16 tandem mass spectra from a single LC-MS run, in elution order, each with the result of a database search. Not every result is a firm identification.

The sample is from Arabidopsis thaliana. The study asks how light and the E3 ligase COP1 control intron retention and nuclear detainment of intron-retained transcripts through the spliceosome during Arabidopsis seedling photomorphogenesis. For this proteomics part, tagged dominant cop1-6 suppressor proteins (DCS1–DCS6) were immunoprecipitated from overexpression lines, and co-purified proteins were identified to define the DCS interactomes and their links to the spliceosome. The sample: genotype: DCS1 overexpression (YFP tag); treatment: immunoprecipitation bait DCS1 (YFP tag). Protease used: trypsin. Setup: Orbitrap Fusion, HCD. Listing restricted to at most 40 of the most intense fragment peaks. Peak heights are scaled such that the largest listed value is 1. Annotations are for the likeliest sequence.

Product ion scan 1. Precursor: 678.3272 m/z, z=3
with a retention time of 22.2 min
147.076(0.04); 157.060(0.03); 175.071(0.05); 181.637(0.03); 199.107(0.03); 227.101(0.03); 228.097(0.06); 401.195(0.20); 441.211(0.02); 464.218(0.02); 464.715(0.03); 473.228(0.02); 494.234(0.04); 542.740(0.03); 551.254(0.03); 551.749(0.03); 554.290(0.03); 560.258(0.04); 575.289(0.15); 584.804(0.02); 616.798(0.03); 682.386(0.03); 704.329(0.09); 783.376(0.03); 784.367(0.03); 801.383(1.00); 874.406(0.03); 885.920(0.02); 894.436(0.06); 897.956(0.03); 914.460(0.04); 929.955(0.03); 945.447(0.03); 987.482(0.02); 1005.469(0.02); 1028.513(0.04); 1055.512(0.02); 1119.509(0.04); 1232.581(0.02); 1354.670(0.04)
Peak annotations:
a2: 147.076
b2-H2O: 157.060
b2: 175.071
PT internal: 199.107
PE internal: 227.101
b3-H2O: 228.097
y7++: 401.195
PTQN internal: 441.211
b10-H2O++: 494.234
b11-H2O++: 551.254
b11-NH3++: 551.749
PTQNL internal: 554.290
b11++: 560.258
y5: 575.289
b12++: 616.798
y6: 704.329
y7-H2O: 783.376
y7: 801.383
y16-NH3++: 885.920
y16++: 894.436
y17-CH4SO++: 897.956
y8: 914.460
y17++: 929.955
b10: 1005.469
y9: 1028.513
b11-CH4SO: 1055.512
b11: 1119.509
b12: 1232.581
y12: 1354.670
Candidates:
1) SSAGTM[+15.9949]KPTQNLPEGQQSR [90%]
Molecular formula: C81H137N27O32S | Calculated monoisotopic mass: 2031.9644 Da | Mass error: -2.3 ppm

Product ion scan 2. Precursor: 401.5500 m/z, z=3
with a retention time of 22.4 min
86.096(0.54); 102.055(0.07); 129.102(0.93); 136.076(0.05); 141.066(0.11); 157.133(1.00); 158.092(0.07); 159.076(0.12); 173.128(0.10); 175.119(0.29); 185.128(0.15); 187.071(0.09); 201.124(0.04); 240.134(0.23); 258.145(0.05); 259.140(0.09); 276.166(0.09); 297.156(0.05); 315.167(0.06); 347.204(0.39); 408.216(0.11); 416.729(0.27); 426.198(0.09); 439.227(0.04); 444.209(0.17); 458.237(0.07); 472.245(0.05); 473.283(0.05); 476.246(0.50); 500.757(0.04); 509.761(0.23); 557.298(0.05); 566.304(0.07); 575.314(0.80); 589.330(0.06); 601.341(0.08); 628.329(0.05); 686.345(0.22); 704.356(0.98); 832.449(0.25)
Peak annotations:
imm L/I: 86.096
imm E: 102.055
a2: 157.133
y1-NH3: 158.092
GE-CO internal: 159.076
y1: 175.119
b2: 185.128
GE internal: 187.071
EK-H2O internal: 240.134
EK internal: 258.145
y2-NH3: 259.140
y2: 276.166
GEK-H2O internal: 297.156
GEK internal: 315.167
y3: 347.204
y7-NH3++: 408.216
y7++: 416.729
GEKE internal: 444.209
y4-H2O: 458.237
y8-H2O++: 472.245
y4: 476.246
y9-H2O++: 500.757
y9++: 509.761
y5-H2O: 557.298
y10++: 566.304
y5: 575.314
b6: 628.329
y6-H2O: 686.345
y6: 704.356
y7: 832.449
Candidates:
1) ALGEKEVEATR [99%]
Molecular formula: C50H87N15O19 | Calculated monoisotopic mass: 1201.6303 Da | Mass error: -1.7 ppm

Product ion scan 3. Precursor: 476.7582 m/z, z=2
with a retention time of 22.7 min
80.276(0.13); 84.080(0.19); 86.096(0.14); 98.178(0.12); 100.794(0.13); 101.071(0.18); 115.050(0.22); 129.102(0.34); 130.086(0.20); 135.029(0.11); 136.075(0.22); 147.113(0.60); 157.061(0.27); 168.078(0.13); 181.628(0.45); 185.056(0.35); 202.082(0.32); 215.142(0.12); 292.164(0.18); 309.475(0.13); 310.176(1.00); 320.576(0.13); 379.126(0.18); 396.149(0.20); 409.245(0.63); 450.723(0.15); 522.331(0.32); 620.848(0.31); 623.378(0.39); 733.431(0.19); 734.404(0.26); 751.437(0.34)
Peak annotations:
imm K-NH3: 84.080
imm L/I: 86.096
imm Q: 101.071
y1-H2O: 129.102
y1-NH3: 130.086
imm Y: 136.075
y1: 147.113
b2-NH3: 185.056
b2: 202.082
y2-H2O: 292.164
y2: 310.176
y3: 409.245
y4: 522.331
y5: 623.378
y6-H2O: 733.431
y6-NH3: 734.404
y6: 751.437
Candidates:
1) SNQTIVYK [99%]
Molecular formula: C42H69N11O14 | Calculated monoisotopic mass: 951.5025 Da | Mass error: -0.7 ppm

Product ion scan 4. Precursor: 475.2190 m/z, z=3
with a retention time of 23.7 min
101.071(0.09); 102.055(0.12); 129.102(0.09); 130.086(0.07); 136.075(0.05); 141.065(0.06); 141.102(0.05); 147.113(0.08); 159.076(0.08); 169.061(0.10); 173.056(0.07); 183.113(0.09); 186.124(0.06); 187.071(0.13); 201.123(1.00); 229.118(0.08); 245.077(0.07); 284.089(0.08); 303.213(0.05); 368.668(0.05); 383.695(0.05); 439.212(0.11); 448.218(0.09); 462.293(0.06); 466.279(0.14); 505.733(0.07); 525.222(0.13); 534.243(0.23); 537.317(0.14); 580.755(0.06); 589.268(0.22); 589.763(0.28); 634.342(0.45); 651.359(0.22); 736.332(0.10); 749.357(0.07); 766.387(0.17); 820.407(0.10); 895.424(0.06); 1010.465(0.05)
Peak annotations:
imm Q: 101.071
imm E: 102.055
y1-H2O: 129.102
y1-NH3: 130.086
imm Y: 136.075
y1: 147.113
GD internal: 173.056
a2: 201.123
b2: 229.118
DE internal: 245.077
y2: 303.213
y6++: 383.695
y7-H2O++: 439.212
y7++: 448.218
y3: 466.279
y8++: 505.733
y9++: 534.243
y4: 537.317
y10-H2O++: 589.268
y10-NH3++: 589.763
y5-NH3: 634.342
y5: 651.359
y6-NH3: 749.357
y6: 766.387
y7: 895.424
y8: 1010.465
Candidates:
1) DLQGDEDNAYRK [99%]
Molecular formula: C58H90N18O24 | Calculated monoisotopic mass: 1422.6375 Da | Mass error: -1.7 ppm

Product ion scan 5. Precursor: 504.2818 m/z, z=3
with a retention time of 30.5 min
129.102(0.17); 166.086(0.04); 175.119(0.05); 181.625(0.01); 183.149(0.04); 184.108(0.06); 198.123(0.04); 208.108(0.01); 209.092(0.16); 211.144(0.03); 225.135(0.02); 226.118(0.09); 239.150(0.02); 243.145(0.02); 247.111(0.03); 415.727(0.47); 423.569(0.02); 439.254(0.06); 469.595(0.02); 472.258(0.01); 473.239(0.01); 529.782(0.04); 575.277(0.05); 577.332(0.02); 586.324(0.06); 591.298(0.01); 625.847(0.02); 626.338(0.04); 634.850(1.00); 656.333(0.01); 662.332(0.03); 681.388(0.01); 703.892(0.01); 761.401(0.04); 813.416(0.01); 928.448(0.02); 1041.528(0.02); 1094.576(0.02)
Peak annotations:
y1: 175.119
PL-CO internal: 183.149
PL internal: 211.144
b2-H2O: 225.135
b2-NH3: 226.118
b2: 243.145
y7++: 415.727
y11+++: 423.569
PLLD internal: 439.254
y8++: 473.239
y9++: 529.782
y5: 575.277
y10++: 586.324
y11-H2O++: 625.847
y11-NH3++: 626.338
y11++: 634.850
b6: 681.388
y7-NH3: 813.416
y8-NH3: 928.448
y9-NH3: 1041.528
Candidates:
1) NKPLLDVRPSSER [99%]
Molecular formula: C64H111N21O21 | Calculated monoisotopic mass: 1509.8263 Da | Mass error: -1.8 ppm

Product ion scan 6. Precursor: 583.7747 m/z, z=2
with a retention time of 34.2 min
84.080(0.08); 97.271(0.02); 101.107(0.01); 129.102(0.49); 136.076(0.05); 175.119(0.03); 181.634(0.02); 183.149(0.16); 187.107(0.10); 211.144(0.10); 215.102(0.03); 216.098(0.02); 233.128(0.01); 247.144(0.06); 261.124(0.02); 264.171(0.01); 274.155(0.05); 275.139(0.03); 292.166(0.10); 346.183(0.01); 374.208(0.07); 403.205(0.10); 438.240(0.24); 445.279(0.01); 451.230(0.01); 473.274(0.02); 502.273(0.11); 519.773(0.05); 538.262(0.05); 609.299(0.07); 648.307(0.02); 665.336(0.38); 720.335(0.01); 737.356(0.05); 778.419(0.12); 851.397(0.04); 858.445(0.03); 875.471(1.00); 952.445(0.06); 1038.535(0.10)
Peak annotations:
y1: 175.119
a2: 187.107
b2: 215.102
y3: 451.230
y4: 538.262
y5: 609.299
y6-NH3: 720.335
y6: 737.356
y7: 851.397
y8: 952.445
Candidates:
1) DVTNQASFER [90%]
Molecular formula: C48H75N15O19 | Calculated monoisotopic mass: 1165.5364 Da | Mass error: -1.3 ppm

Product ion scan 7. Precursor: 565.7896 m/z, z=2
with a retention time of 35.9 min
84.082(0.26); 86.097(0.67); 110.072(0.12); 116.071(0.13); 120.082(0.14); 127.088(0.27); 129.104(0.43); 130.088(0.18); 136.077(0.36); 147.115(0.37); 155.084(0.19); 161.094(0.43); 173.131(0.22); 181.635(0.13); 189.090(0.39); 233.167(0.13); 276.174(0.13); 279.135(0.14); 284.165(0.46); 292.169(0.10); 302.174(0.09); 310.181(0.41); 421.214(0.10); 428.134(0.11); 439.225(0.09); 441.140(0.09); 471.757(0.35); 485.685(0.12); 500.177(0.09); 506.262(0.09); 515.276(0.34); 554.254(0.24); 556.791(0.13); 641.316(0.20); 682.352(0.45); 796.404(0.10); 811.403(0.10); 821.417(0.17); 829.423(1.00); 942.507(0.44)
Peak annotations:
imm K-NH3: 84.082
imm L/I: 86.097
imm F: 120.082
y1-H2O: 129.104
y1-NH3: 130.088
imm Y: 136.077
y1: 147.115
a2: 161.094
b2: 189.090
FK internal: 276.174
b3-H2O: 284.165
y2-H2O: 292.169
b3: 302.174
y2: 310.181
y3-H2O: 421.214
y3: 439.225
y7++: 471.757
y8++: 515.276
y4: 554.254
prec-H2O++: 556.791
y5: 682.352
b7: 821.417
y6: 829.423
y7: 942.507
Candidates:
1) TSLFKDEYK [99%]
Molecular formula: C52H79N11O17 | Calculated monoisotopic mass: 1129.5655 Da | Mass error: -0.8 ppm

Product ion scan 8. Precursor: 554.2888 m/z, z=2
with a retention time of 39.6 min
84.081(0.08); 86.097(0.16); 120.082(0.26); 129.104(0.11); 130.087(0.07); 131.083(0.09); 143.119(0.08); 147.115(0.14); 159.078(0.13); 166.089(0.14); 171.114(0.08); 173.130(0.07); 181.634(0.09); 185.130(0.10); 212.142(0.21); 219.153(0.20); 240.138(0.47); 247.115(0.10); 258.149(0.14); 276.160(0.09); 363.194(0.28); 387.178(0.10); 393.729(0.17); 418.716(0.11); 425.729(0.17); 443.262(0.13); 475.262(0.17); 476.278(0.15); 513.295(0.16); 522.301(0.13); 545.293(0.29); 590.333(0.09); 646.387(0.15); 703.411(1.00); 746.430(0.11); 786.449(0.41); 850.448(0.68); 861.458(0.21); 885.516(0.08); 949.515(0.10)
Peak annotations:
imm K-NH3: 84.081
imm L/I: 86.097
y1-H2O: 129.104
y1-NH3: 130.087
a2: 131.083
GL-CO internal: 143.119
y1: 147.115
b2: 159.078
GL internal: 171.114
b3-H2O: 240.138
VM[+15.9949] internal: 247.115
b3: 258.149
y2: 276.160
y3: 363.194
b4-H2O: 387.178
y8-CH4SO++: 393.729
y8++: 425.729
y9-CH4SO++: 443.262
y9++: 475.262
y4: 476.278
prec-CH4SO++: 522.301
prec-H2O++: 545.293
y6: 646.387
y7: 703.411
y8-CH4SO: 786.449
y8: 850.448
y9-CH4SO: 885.516
y9: 949.515
Candidates:
1) GTVM[+15.9949]GGLLSEK [99%]
Molecular formula: C46H82N12O17S | Calculated monoisotopic mass: 1106.5642 Da | Mass error: -1.0 ppm

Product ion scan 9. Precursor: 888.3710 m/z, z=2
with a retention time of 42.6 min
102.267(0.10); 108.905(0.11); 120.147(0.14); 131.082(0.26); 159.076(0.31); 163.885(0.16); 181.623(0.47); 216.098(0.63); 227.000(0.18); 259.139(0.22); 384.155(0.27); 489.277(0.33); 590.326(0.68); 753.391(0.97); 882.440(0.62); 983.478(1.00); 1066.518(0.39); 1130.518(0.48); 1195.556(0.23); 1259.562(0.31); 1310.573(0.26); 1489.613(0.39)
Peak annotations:
a2: 131.082
b2: 159.076
b3: 216.098
b5-H2O: 384.155
y4: 489.277
y5: 590.326
y6: 753.391
y7: 882.440
y8: 983.478
y9-CH4SO: 1066.518
y9: 1130.518
y10-CH4SO: 1195.556
y10: 1259.562
y12: 1489.613
Candidates:
1) SAGADDEM[+15.9949]TEYTNSLR [99%]
Molecular formula: C70H110N20O32S | Calculated monoisotopic mass: 1774.7316 Da | Mass error: -2.3 ppm

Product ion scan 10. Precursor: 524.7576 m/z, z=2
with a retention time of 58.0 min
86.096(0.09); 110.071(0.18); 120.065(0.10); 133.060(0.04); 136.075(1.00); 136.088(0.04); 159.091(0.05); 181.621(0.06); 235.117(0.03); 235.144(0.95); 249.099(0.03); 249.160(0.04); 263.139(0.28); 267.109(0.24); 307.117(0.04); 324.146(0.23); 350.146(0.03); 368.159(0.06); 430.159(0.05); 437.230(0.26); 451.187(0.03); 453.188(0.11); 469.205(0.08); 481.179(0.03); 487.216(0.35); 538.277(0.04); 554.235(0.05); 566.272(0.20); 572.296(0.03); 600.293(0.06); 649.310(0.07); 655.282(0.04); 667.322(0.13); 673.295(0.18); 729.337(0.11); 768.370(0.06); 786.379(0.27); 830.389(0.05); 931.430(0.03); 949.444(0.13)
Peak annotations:
imm L/I: 86.096
imm H: 110.071
y1: 120.065
imm Y: 136.075
imm W: 159.091
a2: 235.144
HE-H2O internal: 249.099
b2: 263.139
HE internal: 267.109
WH internal: 324.146
HET-H2O internal: 350.146
HET internal: 368.159
LWH internal: 437.230
WHE internal: 453.188
y4-H2O: 469.205
y4: 487.216
WHET internal: 554.235
LWHE internal: 566.272
YLWH internal: 600.293
y5-H2O: 655.282
y5: 673.295
y6-H2O: 768.370
y6: 786.379
y7-H2O: 931.430
y7: 949.444
Candidates:
1) VYLWHETT [99%]
Molecular formula: C50H69N11O14 | Calculated monoisotopic mass: 1047.5025 Da | Mass error: -1.8 ppm

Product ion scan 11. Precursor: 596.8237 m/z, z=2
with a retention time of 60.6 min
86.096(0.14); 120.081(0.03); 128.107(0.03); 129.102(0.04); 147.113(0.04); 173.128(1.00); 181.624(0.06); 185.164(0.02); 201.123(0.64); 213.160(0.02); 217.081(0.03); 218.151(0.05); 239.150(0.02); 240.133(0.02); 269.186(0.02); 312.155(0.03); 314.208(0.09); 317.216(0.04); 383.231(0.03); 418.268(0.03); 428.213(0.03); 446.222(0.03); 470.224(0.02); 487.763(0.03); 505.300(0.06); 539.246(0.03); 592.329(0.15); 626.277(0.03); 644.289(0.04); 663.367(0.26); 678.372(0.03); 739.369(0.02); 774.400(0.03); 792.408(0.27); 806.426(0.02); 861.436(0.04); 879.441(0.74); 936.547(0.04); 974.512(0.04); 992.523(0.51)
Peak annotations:
imm L/I: 86.096
y1-H2O: 129.102
y1: 147.113
a2: 173.128
b2: 201.123
SE internal: 217.081
y2: 218.151
b3: 314.208
y3: 317.216
b4-H2O: 383.231
y4: 418.268
y10-H2O++: 487.763
y5: 505.300
y6: 592.329
y7: 663.367
y8-H2O: 774.400
y8: 792.408
y9-H2O: 861.436
y9: 879.441
y10-H2O: 974.512
y10: 992.523
Candidates:
1) SILSEASSTVAK [99%]
Molecular formula: C50H89N13O20 | Calculated monoisotopic mass: 1191.6347 Da | Mass error: -1.5 ppm

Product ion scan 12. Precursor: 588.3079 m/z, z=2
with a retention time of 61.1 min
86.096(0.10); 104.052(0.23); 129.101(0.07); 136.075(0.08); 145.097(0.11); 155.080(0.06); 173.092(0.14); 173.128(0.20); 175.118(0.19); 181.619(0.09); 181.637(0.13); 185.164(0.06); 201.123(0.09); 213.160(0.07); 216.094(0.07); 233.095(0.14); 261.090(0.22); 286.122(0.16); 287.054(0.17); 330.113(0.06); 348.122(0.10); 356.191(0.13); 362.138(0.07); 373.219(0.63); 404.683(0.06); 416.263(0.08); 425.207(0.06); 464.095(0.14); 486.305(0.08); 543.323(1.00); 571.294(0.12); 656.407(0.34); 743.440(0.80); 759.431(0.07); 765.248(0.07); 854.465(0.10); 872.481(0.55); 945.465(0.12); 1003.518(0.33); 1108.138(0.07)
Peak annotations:
imm L/I: 86.096
imm M: 104.052
a2: 145.097
b2-H2O: 155.080
b2: 173.092
SI-CO internal: 173.128
y1: 175.118
SI internal: 201.123
TM internal: 233.095
ME internal: 261.090
b3-H2O: 286.122
MES-H2O internal: 330.113
MES internal: 348.122
y3-NH3: 356.191
TME internal: 362.138
y3: 373.219
y4: 486.305
y5: 543.323
y6: 656.407
y7: 743.440
y8-H2O: 854.465
y8: 872.481
y9: 1003.518
Candidates:
1) ATMESIGIPTR [99%]
Molecular formula: C49H86N14O17S | Calculated monoisotopic mass: 1174.6016 Da | Mass error: -0.3 ppm

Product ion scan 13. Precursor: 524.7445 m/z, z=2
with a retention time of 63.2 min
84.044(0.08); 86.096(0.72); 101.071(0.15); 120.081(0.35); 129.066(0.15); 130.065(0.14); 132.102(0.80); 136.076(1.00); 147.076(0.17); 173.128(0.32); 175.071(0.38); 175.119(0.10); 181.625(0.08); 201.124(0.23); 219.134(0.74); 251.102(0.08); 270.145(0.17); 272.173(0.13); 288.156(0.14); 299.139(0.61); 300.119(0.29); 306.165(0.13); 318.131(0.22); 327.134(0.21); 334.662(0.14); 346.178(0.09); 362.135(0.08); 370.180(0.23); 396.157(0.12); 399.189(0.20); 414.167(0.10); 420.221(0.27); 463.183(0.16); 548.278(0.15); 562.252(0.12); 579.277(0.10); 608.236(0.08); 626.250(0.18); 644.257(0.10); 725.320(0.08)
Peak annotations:
imm E-H2O: 84.044
imm L/I: 86.096
y1: 132.102
imm Y: 136.076
SS-CO internal: 147.076
SS internal: 175.071
y2-H2O: 201.124
y2: 219.134
YS internal: 251.102
y3-H2O: 288.156
a2: 299.139
SET-H2O internal: 300.119
y3: 306.165
SET internal: 318.131
b2: 327.134
b3-H2O: 396.157
b3: 414.167
b5-H2O: 626.250
b5: 644.257
b6-H2O: 725.320
Candidates:
1) YYSETVSSL [99%]
Molecular formula: C47H69N9O18 | Calculated monoisotopic mass: 1047.4761 Da | Mass error: -1.5 ppm

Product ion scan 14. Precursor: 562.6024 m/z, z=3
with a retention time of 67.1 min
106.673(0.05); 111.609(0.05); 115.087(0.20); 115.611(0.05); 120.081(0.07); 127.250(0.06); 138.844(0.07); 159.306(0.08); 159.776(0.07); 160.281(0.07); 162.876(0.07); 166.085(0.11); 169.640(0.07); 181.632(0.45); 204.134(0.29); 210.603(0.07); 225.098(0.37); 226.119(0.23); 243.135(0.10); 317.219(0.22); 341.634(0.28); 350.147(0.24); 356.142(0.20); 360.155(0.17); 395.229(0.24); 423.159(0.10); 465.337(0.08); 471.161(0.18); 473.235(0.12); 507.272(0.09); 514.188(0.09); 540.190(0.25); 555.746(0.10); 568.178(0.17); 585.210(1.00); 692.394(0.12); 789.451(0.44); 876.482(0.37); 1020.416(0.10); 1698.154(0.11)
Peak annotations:
imm F: 120.081
y2: 204.134
b2: 225.098
PQ internal: 226.119
y3: 317.219
b6++: 341.634
b3: 356.142
PDF internal: 360.155
y7++: 395.229
b4: 471.161
b5-NH3: 568.178
b5: 585.210
y6: 692.394
y7: 789.451
y8: 876.482
Candidates:
1) SHMDNPQSPDFLLGK [99%]
Molecular formula: C73H112N20O24S | Calculated monoisotopic mass: 1684.7879 Da | Mass error: -1.5 ppm

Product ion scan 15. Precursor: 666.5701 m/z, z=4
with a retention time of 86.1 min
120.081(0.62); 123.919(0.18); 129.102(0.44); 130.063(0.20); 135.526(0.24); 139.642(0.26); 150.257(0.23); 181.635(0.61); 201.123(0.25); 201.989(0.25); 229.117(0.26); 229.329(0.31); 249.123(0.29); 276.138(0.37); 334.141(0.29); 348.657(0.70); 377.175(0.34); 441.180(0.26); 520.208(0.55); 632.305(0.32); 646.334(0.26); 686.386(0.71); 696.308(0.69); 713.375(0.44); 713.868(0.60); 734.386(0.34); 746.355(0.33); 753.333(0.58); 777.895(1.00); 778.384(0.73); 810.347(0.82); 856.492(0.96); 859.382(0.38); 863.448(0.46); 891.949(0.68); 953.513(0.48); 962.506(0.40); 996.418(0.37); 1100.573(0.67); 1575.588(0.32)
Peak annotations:
y1-H2O: 129.102
b2: 276.138
y6++: 348.657
y7++: 377.175
y3: 441.180
b4: 520.208
y6: 696.308
b12++: 713.375
y7: 753.333
b13++: 777.895
y8: 810.347
b7: 859.382
b15++: 891.949
y10: 996.418
Candidates:
1) M[+15.9949]KEDPELKPILDEIDAGGPSAMM[+31.9898]K [20%]
2) M[+15.9949]KEDPELKPILDEIDAGGPSAM[+31.9898]MK [20%]
Localization is not certain.

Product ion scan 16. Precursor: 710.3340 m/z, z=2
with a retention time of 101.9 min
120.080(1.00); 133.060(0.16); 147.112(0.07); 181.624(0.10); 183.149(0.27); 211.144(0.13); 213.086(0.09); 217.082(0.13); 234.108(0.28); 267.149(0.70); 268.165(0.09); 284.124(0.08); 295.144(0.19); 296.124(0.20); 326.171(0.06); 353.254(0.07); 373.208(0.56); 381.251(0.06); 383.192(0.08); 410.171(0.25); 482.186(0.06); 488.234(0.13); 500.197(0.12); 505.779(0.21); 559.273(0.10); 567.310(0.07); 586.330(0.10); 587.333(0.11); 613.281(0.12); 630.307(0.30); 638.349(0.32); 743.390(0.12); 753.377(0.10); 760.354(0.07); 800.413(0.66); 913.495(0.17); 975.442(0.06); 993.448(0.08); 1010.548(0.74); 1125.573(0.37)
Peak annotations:
imm F: 120.080
y1: 133.060
b2: 217.082
y2: 234.108
PDA internal: 284.124
b3-H2O: 296.124
IPD internal: 326.171
PDASE internal: 500.197
PDASEL internal: 613.281
y9-H2O: 975.442
y9: 993.448
Candidates:
1) ESPIPDASELFTN [75%]